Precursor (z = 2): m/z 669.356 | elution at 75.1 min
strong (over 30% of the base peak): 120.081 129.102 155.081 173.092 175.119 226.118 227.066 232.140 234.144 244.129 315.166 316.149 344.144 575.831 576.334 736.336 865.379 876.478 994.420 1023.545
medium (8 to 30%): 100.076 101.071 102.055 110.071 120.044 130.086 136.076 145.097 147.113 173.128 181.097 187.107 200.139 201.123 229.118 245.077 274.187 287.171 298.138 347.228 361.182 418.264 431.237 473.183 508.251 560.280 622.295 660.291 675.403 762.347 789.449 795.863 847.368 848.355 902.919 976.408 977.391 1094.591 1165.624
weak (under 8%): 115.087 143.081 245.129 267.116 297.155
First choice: ATAAFSNVGTAISK 99%
Chemical formula: C58H96N16O20
Calculated monoisotopic mass: 1336.6987 Da
Matched intensity: 53%
Bonds covered: 11 of 13
Protein: Tumor protein D53 (TPD52L1, Q16890)
Measured neutral mass: 1336.697 Da
Assignments: 115.087 [internal-AA-CO]; 120.081 [Imm-F]; 129.102 [y1-H2O]; 130.086 [y1-NH3]; 143.081 [internal-AA]; 145.097 [a2]; 147.113 [y1]; 155.081 [b2-H2O]; 173.092 [b2]; 173.128 [internal-IS-CO]; 201.123 [internal-IS]; 226.118 [b3-H2O]; 234.144 [y2]; 244.129 [b3]; 245.129 [b3 13C]; 287.171 [a4]; 297.155 [b4-H2O]; 315.166 [b4]; 347.228 [y3]; 418.264 [y4]; 576.334 [y6]; 675.403 [y7]; 789.449 [y8]; 876.478 [y9]; 1023.545 [y10]; 1094.591 [y11]; 1165.624 [y12]

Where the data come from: The study's record names Homo sapiens and Mus musculus. enzyme=trypsin. Measurements were performed with Q Exactive as the instrument.